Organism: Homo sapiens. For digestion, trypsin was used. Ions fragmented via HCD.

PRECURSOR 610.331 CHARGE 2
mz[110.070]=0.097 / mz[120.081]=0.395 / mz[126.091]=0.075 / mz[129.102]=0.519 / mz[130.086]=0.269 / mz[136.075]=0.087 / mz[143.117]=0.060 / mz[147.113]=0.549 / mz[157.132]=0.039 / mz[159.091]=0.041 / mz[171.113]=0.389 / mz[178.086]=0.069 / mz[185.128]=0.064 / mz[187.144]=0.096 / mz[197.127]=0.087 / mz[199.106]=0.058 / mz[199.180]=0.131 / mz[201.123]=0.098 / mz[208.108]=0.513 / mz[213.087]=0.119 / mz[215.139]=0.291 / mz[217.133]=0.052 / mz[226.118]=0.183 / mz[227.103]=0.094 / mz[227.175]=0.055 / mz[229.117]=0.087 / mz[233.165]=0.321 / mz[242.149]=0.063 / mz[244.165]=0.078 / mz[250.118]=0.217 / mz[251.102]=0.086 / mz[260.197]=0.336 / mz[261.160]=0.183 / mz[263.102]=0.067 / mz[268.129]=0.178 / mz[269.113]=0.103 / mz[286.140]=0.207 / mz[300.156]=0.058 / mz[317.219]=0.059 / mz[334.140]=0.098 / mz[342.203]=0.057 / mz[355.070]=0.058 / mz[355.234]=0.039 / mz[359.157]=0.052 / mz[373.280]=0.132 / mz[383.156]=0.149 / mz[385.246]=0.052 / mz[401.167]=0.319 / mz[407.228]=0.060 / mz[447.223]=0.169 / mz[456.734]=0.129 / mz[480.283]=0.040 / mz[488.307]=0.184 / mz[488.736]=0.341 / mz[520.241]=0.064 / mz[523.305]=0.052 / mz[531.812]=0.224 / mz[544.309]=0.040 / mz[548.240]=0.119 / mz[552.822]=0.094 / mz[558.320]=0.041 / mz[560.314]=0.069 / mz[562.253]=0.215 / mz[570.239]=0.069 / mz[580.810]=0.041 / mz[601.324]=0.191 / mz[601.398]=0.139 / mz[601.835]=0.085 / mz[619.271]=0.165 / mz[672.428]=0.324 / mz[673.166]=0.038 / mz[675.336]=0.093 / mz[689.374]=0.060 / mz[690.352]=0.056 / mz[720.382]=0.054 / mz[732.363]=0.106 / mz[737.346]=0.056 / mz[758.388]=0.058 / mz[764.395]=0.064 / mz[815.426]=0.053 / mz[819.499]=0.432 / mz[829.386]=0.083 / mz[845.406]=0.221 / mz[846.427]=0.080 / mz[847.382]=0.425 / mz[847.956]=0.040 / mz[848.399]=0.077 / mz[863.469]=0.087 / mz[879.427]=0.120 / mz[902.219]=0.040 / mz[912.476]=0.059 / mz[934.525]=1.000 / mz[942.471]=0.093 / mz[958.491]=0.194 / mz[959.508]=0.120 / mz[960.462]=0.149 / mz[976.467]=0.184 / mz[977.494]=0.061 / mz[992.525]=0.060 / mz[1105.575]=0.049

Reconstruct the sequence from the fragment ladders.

The neutral mass of the precursor (m/z 610.331, 2+) is 1218.647 Da.

y series, reading in from the C-terminus, initial value water plus a proton (19.018):
y1 147.113: +128.095 = K
y2 260.197: +113.084 = L/I
y3 373.280: +113.083 = L/I
y4 488.307: +115.027 = D
y5 601.398: +113.091 = L/I
y6 672.428: +71.030 = A
y7 819.499: +147.071 = F
y8 934.525: +115.026 = D
From the final y ion to the full peptide (MH+): 285.13 = a gap that may be E + R, or V + W (this step gives no order)

b ladder from the N-terminus, baseline proton = 1.007:
b2 286.140: +285.133 = a gap that may be E + R, or V + W (this step gives no order)
b3 401.167: +115.027 = D
b4 548.240: +147.073 = F
b5 619.271: +71.031 = A
b6 732.363: +113.092 = L/I
b7 847.382: +115.019 = D
b8 960.462: +113.080 = L/I
Gap between the last b ion and the whole peptide (MH+, less water): 241.18 = a gap that may be K + L/I (this step gives no order)

That gives [285.133]DFALDLLK; these steps do not settle the rest. Mass does not tell L from I, so L stands for either.

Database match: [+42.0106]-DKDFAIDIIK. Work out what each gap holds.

The gap of 285.133 is [+42.0106]-DK, calculated 285.132.
Whole peptide: calculated 1218.650 Da, measured 1218.647.

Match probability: 99%
Peaks accounted for:
imm. F 120.081
y1-H2O 129.102
y1-NH3 130.086
y1 147.113
AI-CO internal 157.132
AI internal 185.128
II-CO internal 199.180
ID-CO internal 201.123
II internal 227.175
ID internal 229.117
y2 260.197
DF internal 263.102
b2-H2O 268.129
b2-NH3 269.113
b2 286.140
AID internal 300.156
DFA internal 334.140
IDI internal 342.203
y3 373.280
b3-H2O 383.156
b3 401.167
DFAI internal 447.223
y4 488.307
a4 520.241
y9-NH3²⁺ 523.305
y9²⁺ 531.812
b4 548.240
parent-H2O²⁺ 601.324
y5 601.398
b5 619.271
y6 672.428
b6 732.363
y7 819.499
b7 847.382
y8 934.525
b8 960.462